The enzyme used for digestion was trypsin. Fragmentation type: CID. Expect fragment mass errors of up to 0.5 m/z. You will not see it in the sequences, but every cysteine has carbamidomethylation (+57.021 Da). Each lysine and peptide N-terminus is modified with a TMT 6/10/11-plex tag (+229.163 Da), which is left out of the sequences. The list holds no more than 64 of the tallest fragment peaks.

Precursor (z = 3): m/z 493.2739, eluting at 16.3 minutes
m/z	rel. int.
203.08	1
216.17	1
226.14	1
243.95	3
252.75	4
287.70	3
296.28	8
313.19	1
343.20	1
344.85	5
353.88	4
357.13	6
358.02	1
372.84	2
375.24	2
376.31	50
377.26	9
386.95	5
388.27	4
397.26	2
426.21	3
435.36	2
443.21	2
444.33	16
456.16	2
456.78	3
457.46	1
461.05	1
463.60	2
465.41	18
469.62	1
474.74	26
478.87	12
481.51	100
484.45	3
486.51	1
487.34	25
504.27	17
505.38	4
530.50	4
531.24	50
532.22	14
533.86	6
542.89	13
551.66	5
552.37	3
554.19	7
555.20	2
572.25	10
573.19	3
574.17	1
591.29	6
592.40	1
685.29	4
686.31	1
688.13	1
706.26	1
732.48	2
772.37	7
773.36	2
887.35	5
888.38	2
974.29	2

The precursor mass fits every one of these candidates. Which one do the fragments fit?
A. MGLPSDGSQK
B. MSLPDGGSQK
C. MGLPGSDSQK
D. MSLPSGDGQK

Final answer: C, MGLPGSDSQK. Matched b and y ions per candidate: 11 for A, 8 for B, 16 for C and 4 for D.

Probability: 99%
What each peak is: 252.75 -> y2(2+) | 296.28 -> y3(2+) | 376.31 -> y1 | 377.26 -> y1 iso1 | 444.33 -> b7(2+) | 465.41 -> y7-H2O(2+) | 474.74 -> y7(2+) | 478.87 -> b8-H2O(2+) | 504.27 -> y2 | 505.38 -> y2 iso1 | 531.24 -> b3 | 532.22 -> b3 iso1 | 542.89 -> b9-H2O(2+) | 551.66 -> b9(2+) | 591.29 -> y3 | 592.40 -> y3 iso1 | 685.29 -> b5 | 686.31 -> b5 iso1 | 772.37 -> b6 | 773.36 -> b6 iso1 | 887.35 -> b7 | 888.38 -> b7 iso1